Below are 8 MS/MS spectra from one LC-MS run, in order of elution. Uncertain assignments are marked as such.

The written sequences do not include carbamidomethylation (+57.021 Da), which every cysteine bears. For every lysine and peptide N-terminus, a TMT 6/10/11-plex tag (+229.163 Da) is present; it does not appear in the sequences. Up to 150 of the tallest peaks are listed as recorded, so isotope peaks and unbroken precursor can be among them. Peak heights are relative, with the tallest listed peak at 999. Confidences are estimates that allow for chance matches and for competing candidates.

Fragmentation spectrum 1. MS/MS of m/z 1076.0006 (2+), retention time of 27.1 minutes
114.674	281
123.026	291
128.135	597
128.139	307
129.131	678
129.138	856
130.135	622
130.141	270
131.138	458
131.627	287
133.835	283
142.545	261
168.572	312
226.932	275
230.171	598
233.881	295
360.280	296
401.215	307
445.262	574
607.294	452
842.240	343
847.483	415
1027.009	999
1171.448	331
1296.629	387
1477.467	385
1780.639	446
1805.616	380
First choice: NTPSQHSHSIQHS[+79.9663]PER 50%; NTPS[+79.9663]QHSHSIQHSPER 15%; NTPSQHS[+79.9663]HSIQHSPER 15%; NTPSQHSHS[+79.9663]IQHSPER 10%
Annotation (top candidate):
m/z 401.215: y3
m/z 445.262: b2
m/z 607.294: y5-H3PO4
m/z 1296.629: y11-H3PO4
m/z 1027.009: parent-H3PO4++
m/z 230.171: tag ion
m/z 128.135: reporter
m/z 128.139: reporter
m/z 129.131: reporter
m/z 129.138: reporter
m/z 130.135: reporter
m/z 130.141: reporter
m/z 131.138: reporter

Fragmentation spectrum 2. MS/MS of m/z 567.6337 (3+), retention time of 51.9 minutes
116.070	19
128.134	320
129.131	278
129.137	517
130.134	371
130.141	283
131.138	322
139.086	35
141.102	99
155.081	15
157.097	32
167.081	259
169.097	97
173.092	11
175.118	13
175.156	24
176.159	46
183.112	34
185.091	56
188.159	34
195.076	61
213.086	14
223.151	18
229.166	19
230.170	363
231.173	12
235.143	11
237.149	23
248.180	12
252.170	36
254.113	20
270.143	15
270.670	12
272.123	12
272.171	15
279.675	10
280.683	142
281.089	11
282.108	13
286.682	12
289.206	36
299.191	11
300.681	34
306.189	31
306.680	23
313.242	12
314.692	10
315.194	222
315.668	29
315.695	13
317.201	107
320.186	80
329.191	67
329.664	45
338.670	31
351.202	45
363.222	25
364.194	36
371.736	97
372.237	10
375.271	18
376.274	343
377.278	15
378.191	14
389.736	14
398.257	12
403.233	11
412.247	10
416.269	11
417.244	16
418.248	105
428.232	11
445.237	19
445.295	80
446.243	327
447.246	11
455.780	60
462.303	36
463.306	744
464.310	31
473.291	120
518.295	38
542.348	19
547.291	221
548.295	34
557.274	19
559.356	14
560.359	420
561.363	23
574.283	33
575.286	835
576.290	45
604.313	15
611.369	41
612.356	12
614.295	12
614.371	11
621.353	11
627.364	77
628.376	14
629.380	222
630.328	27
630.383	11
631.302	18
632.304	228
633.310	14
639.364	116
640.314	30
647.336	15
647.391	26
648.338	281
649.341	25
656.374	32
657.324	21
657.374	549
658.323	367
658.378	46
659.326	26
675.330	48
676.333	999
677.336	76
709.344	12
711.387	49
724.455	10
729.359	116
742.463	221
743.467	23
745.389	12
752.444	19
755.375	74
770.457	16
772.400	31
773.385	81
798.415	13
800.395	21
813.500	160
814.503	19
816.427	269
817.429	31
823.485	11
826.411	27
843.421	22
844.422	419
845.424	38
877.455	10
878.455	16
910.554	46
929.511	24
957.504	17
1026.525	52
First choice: unknown

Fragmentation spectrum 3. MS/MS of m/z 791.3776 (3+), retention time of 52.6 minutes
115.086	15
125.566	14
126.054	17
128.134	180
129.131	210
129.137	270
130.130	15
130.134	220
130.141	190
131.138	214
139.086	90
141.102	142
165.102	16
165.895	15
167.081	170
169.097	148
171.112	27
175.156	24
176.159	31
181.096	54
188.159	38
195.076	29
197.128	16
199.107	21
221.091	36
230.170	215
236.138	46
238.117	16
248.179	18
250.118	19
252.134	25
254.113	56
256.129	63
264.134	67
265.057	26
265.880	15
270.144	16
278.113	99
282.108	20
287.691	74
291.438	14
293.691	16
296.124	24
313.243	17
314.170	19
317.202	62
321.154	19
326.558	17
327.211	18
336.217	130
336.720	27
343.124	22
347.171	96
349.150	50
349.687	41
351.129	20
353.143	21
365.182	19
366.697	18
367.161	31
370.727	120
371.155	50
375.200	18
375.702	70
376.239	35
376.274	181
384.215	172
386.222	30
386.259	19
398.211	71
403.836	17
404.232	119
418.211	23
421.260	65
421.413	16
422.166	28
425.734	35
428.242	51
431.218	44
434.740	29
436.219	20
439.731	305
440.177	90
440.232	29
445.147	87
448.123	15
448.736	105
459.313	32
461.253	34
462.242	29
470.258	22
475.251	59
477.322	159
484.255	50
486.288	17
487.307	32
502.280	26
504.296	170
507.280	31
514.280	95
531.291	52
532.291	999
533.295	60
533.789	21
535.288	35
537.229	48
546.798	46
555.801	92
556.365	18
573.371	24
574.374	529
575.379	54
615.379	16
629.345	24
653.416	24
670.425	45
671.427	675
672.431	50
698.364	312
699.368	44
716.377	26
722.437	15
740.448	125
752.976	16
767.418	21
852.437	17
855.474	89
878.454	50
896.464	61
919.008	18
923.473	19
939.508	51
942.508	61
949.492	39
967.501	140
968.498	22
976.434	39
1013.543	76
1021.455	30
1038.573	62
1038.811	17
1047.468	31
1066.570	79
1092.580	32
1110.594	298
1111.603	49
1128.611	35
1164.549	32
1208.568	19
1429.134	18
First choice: SSQPS[+79.9663]PTAVPASDS[+79.9663]PPTK 98%
Chemical formula: C90[13C]8H162N22[15N]2O39P2
Annotation:
m/z 376.274: y1
m/z 477.322: y2
m/z 574.374: y3
m/z 287.691: y3++
m/z 671.427: y4
m/z 336.217: y4++
m/z 1208.568: y9
m/z 317.202: b1
m/z 404.232: b2
m/z 532.291: b3
m/z 629.345: b4
m/z 1164.549: b9
m/z 459.313: y2-H2O
m/z 556.365: y3-H2O
m/z 653.416: y4-H2O
m/z 327.211: y4-H2O++
m/z 740.448: y5-H3PO4
m/z 370.727: y5-H3PO4++
m/z 855.474: y6-H3PO4
m/z 428.242: y6-H3PO4++
m/z 942.508: y7-H3PO4
m/z 1013.543: y8-H3PO4
m/z 507.280: y8-H3PO4++
m/z 1110.594: y9-H3PO4
m/z 555.801: y9-H3PO4++
m/z 386.222: b2-H2O
m/z 514.280: b3-H2O
m/z 698.364: b5-H3PO4
m/z 896.464: b7-H3PO4
m/z 976.434: b7-H2O
m/z 967.501: b8-H3PO4
m/z 1047.468: b8-H2O
m/z 1066.570: b9-H3PO4
m/z 376.239: a2
m/z 504.296: a3
m/z 141.102: internal PA-CO
m/z 169.097: internal PA
m/z 171.112: internal AV
m/z 181.096: internal PT-H2O
m/z 197.128: internal VP
m/z 199.107: internal PT
m/z 238.117: internal PAS-H2O
m/z 252.134: internal PTA-H2O
m/z 256.129: internal PAS
m/z 265.057: internal PS[+79.9663]
m/z 270.144: internal PTA
m/z 371.155: internal PASD
m/z 230.170: tag ion
m/z 128.134: reporter
m/z 129.131: reporter
m/z 129.137: reporter
m/z 130.130: reporter
m/z 130.134: reporter
m/z 130.141: reporter
m/z 131.138: reporter
m/z 336.720: y4++ isotope
m/z 533.295: b3 isotope
m/z 575.379: y3 isotope
m/z 672.431: y4 isotope
m/z 699.368: b5-H3PO4 isotope
m/z 968.498: b8-H3PO4 isotope
m/z 1111.603: y9-H3PO4 isotope

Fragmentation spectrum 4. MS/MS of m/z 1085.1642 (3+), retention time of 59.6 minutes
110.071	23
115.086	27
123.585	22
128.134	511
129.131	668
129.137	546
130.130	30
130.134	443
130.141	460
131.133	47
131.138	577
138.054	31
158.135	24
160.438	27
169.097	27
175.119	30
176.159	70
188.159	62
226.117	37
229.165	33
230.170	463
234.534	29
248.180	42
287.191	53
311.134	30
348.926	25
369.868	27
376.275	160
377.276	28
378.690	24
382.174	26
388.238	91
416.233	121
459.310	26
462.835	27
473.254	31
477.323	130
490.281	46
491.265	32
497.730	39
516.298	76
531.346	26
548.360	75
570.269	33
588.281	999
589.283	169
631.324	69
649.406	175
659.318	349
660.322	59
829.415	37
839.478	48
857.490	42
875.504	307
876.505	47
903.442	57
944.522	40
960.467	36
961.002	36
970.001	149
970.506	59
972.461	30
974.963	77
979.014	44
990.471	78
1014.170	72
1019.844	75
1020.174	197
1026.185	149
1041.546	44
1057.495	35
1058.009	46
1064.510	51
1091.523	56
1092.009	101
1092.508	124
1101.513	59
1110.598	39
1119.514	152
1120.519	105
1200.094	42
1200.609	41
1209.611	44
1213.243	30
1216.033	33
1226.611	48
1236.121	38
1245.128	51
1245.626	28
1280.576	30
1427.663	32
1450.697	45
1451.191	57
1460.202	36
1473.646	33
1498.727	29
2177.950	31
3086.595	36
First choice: GEGDAPFSEPGTTSTQRPS[+79.9663]S[+79.9663]PETATK 35%; GEGDAPFSEPGTTS[+79.9663]TQRPSS[+79.9663]PETATK 20%; GEGDAPFSEPGT[+79.9663]TSTQRPSS[+79.9663]PETATK 15%; GEGDAPFSEPGTT[+79.9663]STQRPSS[+79.9663]PETATK 15%; other 15%
Annotation (top candidate):
m/z 376.275: y1
m/z 477.323: y2
m/z 548.360: y3
m/z 649.406: y4
m/z 875.504: y6
m/z 287.191: b1
m/z 416.233: b2
m/z 473.254: b3
m/z 588.281: b4
m/z 659.318: b5
m/z 903.442: b7
m/z 990.471: b8
m/z 1119.514: b9
m/z 459.310: y2-H2O
m/z 857.490: y6-H2O
m/z 944.522: y7-H3PO4
m/z 570.269: b4-H2O
m/z 972.461: b8-H2O
m/z 1101.513: b9-H2O
m/z 1057.495: b19-H3PO4++
m/z 388.238: a2
m/z 631.324: a5
m/z 1091.523: a9
m/z 169.097: internal AP
m/z 230.170: tag ion
m/z 128.134: reporter
m/z 129.131: reporter
m/z 129.137: reporter
m/z 130.130: reporter
m/z 130.134: reporter
m/z 130.141: reporter
m/z 131.133: reporter
m/z 131.138: reporter
m/z 377.276: y1 isotope
m/z 589.283: b4 isotope
m/z 660.322: b5 isotope
m/z 876.505: y6 isotope
m/z 1120.519: b9 isotope

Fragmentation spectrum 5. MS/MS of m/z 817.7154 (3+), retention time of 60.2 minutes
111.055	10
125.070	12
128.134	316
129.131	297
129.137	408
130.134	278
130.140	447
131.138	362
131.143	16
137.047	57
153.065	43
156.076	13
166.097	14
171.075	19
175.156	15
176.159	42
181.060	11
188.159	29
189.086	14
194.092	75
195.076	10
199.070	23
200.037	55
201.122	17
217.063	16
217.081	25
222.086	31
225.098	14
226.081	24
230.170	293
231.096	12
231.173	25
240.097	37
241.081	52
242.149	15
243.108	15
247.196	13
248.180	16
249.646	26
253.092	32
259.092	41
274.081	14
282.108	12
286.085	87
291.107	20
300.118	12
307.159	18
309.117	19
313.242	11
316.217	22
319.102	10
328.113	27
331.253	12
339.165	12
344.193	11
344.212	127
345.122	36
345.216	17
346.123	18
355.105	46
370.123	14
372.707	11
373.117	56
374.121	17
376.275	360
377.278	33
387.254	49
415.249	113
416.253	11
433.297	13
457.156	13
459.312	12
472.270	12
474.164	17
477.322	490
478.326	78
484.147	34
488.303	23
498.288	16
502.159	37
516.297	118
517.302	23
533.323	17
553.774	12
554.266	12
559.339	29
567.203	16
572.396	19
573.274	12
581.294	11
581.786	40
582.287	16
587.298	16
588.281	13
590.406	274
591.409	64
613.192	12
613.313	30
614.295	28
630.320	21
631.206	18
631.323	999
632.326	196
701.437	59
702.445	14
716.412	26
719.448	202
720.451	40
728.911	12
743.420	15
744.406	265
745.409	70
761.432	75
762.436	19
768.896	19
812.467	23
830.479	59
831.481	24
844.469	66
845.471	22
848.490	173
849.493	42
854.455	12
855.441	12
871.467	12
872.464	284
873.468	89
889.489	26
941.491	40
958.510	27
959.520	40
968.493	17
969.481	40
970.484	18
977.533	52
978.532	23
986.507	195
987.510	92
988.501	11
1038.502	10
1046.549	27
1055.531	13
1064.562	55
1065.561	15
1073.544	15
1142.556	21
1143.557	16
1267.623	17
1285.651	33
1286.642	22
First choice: NATDLQNSS[+79.9663]M[+15.9949]SEEELTK 85%; NATDLQNS[+79.9663]SM[+15.9949]SEEELTK 10%
Chemical formula: C91[13C]8H166N23[15N]2O42PS
Annotation (top candidate):
m/z 376.275: y1
m/z 477.322: y2
m/z 590.406: y3
m/z 719.448: y4
m/z 848.490: y5
m/z 977.533: y6
m/z 1064.562: y7
m/z 344.212: b1
m/z 415.249: b2
m/z 516.297: b3
m/z 631.323: b4
m/z 744.406: b5
m/z 872.464: b6
m/z 986.507: b7
m/z 1073.544: b8
m/z 459.312: y2-H2O
m/z 572.396: y3-H2O
m/z 701.437: y4-H2O
m/z 830.479: y5-H2O
m/z 959.520: y6-H2O
m/z 1046.549: y7-H2O
m/z 498.288: b3-H2O
m/z 613.313: b4-H2O
m/z 614.295: b4-NH3
m/z 854.455: b6-H2O
m/z 855.441: b6-NH3
m/z 968.493: b7-H2O
m/z 969.481: b7-NH3
m/z 1055.531: b8-H2O
m/z 1142.556: b9-H3PO4
m/z 316.217: a1
m/z 387.254: a2
m/z 488.303: a3
m/z 716.412: a5
m/z 844.469: a6
m/z 958.510: a7
m/z 189.086: internal TD-CO
m/z 199.070: internal TD-H2O
m/z 217.081: internal TD
m/z 231.096: internal EE-CO
m/z 241.081: internal EE-H2O
m/z 242.149: internal LQ
m/z 243.108: internal QN
m/z 259.092: internal EE
m/z 328.113: internal SEE-H2O
m/z 346.123: internal SEE
m/z 230.170: tag ion
m/z 128.134: reporter
m/z 129.131: reporter
m/z 129.137: reporter
m/z 130.134: reporter
m/z 130.140: reporter
m/z 131.138: reporter
m/z 131.143: reporter
m/z 231.173: tag ion isotope
m/z 345.216: b1 isotope
m/z 377.278: y1 isotope
m/z 416.253: b2 isotope
m/z 478.326: y2 isotope
m/z 517.302: b3 isotope
m/z 591.409: y3 isotope
m/z 632.326: b4 isotope
m/z 702.445: y4-H2O isotope
m/z 720.451: y4 isotope
m/z 745.409: b5 isotope
m/z 831.481: y5-H2O isotope
m/z 845.471: a6 isotope
m/z 849.493: y5 isotope
m/z 873.468: b6 isotope
m/z 970.484: b7-NH3 isotope
m/z 978.532: y6 isotope
m/z 987.510: b7 isotope
m/z 1065.561: y7 isotope
m/z 1143.557: b9-H3PO4 isotope

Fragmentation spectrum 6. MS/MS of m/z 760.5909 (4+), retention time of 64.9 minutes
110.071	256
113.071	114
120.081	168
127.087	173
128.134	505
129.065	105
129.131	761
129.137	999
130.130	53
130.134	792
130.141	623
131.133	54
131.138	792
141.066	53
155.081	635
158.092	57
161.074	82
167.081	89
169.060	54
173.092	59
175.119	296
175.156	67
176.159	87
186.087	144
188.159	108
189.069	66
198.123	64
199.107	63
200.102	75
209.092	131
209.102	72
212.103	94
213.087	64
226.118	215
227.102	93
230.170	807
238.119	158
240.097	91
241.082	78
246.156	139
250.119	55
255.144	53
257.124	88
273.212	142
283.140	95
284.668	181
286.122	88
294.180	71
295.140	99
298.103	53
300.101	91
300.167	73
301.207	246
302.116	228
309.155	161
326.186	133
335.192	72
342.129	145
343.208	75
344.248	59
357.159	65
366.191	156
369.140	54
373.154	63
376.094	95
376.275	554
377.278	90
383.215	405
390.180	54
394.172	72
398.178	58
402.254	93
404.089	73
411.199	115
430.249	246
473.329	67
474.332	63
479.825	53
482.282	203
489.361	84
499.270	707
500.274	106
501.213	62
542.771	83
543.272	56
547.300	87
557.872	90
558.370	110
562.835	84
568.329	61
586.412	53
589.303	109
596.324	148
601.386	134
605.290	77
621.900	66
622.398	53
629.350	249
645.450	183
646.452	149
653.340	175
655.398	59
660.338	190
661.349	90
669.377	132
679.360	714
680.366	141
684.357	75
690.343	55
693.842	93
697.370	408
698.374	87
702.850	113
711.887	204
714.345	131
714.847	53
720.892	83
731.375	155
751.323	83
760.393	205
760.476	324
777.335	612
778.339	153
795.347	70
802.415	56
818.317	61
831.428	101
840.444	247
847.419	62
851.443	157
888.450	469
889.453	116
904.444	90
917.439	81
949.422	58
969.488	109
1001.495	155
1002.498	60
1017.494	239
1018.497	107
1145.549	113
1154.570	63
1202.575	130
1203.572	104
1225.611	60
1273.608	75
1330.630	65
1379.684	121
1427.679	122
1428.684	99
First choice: AES[+79.9663]PTPGM[+15.9949]AQGMEPGAGQEGAMFVHAR 50%; AES[+79.9663]PTPGMAQGM[+15.9949]EPGAGQEGAMFVHAR 50%
Annotation (top candidate):
m/z 175.119: y1
m/z 246.156: y2
m/z 383.215: y3
m/z 482.282: y4
m/z 629.350: y5
m/z 831.428: y7
m/z 888.450: y8
m/z 1017.494: y9
m/z 1145.549: y10
m/z 1202.575: y11
m/z 1273.608: y12
m/z 1330.630: y13
m/z 1427.679: y14
m/z 714.345: y14++
m/z 301.207: b1
m/z 430.249: b2
m/z 795.347: b5
m/z 949.422: b7
m/z 158.092: y1-NH3
m/z 366.191: y3-NH3
m/z 499.270: b3-H3PO4
m/z 596.324: b4-H3PO4
m/z 697.370: b5-H3PO4
m/z 777.335: b5-H2O
m/z 851.443: b7-H3PO4
m/z 273.212: a1
m/z 402.254: a2
m/z 186.087: internal GAG
m/z 226.118: internal PGA
m/z 257.124: internal AQG
m/z 283.140: internal PGAG
m/z 302.116: internal PGM[+15.9949]
m/z 373.154: internal PGM[+15.9949]A
m/z 411.199: internal PGAGQ
m/z 501.213: internal PGM[+15.9949]AQ
m/z 110.071: immonium H
m/z 120.081: immonium F
m/z 230.170: tag ion
m/z 128.134: reporter
m/z 129.131: reporter
m/z 129.137: reporter
m/z 130.130: reporter
m/z 130.134: reporter
m/z 130.141: reporter
m/z 131.133: reporter
m/z 131.138: reporter
m/z 500.274: b3-H3PO4 isotope
m/z 698.374: b5-H3PO4 isotope
m/z 714.847: y14++ isotope
m/z 778.339: b5-H2O isotope
m/z 889.453: y8 isotope
m/z 1018.497: y9 isotope
m/z 1203.572: y11 isotope
m/z 1428.684: y14 isotope

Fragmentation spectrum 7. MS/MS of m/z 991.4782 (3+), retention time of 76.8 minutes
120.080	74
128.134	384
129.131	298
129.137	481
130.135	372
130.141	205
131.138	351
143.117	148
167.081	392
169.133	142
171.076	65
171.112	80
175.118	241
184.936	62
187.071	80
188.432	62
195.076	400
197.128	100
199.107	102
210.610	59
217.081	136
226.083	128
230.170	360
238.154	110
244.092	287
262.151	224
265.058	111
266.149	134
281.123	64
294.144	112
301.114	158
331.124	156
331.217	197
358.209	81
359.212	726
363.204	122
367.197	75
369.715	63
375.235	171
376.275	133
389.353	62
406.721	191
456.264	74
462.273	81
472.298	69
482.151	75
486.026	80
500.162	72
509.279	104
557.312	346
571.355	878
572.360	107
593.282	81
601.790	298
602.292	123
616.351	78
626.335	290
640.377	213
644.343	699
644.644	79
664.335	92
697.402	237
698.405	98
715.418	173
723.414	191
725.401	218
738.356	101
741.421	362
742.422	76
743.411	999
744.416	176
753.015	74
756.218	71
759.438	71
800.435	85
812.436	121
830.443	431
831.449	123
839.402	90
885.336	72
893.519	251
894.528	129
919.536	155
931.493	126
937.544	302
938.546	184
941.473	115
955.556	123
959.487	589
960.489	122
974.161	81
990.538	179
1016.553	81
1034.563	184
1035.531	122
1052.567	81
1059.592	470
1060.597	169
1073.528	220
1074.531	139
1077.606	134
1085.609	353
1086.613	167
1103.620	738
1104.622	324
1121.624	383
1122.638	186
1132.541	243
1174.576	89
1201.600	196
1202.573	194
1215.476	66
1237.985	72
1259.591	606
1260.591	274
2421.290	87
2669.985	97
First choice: EPTSVSENEGIS[+79.9663]TIPSPVTS[+79.9663]PVLSR 50%; EPTSVSENEGIST[+79.9663]IPSPVTS[+79.9663]PVLSR 30%; EPTSVSENEGISTIPS[+79.9663]PVTS[+79.9663]PVLSR 20%
Annotation (top candidate):
m/z 175.118: y1
m/z 262.151: y2
m/z 375.235: y3
m/z 571.355: y5
m/z 738.356: y6
m/z 839.402: y7
m/z 359.212: b1
m/z 456.264: b2
m/z 557.312: b3
m/z 644.343: b4
m/z 743.411: b5
m/z 830.443: b6
m/z 959.487: b7
m/z 1073.528: b8
m/z 1202.573: b9
m/z 1259.591: b10
m/z 358.209: y3-NH3
m/z 640.377: y6-H3PO4
m/z 741.421: y7-H3PO4
m/z 937.544: y9-H3PO4
m/z 1121.624: y11-H3PO4
m/z 1201.600: y11-H2O
m/z 601.790: y11-NH3++
m/z 626.335: b4-H2O
m/z 725.401: b5-H2O
m/z 812.436: b6-H2O
m/z 941.473: b7-H2O
m/z 331.217: a1
m/z 616.351: a4
m/z 715.418: a5
m/z 931.493: a7
m/z 1174.576: a9
m/z 143.117: internal GI-CO
m/z 169.133: internal PV-CO
m/z 171.112: internal GI
m/z 187.071: internal EG
m/z 197.128: internal PV
m/z 199.107: internal PT
m/z 217.081: internal SE
m/z 226.083: internal EN-H2O
m/z 244.092: internal EN
m/z 265.058: internal S[+79.9663]P
m/z 301.114: internal NEG
m/z 331.124: internal SEN
m/z 230.170: tag ion
m/z 128.134: reporter
m/z 129.131: reporter
m/z 129.137: reporter
m/z 130.135: reporter
m/z 130.141: reporter
m/z 131.138: reporter
m/z 572.360: y5 isotope
m/z 602.292: y11-NH3++ isotope
m/z 742.422: y7-H3PO4 isotope
m/z 744.416: b5 isotope
m/z 831.449: b6 isotope
m/z 938.546: y9-H3PO4 isotope
m/z 960.489: b7 isotope
m/z 1074.531: b8 isotope
m/z 1260.591: b10 isotope

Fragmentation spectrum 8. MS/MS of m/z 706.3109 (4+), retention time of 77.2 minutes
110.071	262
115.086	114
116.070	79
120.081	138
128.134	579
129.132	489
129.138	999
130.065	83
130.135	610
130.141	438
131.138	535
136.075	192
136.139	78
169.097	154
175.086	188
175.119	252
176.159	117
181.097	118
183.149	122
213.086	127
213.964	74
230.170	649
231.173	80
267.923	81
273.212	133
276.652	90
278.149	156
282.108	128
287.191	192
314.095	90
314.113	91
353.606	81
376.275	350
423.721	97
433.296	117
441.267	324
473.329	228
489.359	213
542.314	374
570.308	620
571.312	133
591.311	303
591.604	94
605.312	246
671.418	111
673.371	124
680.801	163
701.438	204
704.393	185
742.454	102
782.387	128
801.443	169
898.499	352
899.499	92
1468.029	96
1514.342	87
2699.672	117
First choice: unknown

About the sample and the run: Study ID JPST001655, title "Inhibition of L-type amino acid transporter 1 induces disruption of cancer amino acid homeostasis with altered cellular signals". The sample was sourced from Homo sapiens. Conditions of this sample: material: biliary tract cancer cells; strain: KKU-055; time: 30 min; extract: Fe(III)-IMAC phosphopeptide enrichment. Enzyme used for proteolysis: trypsin. Run on Q Exactive.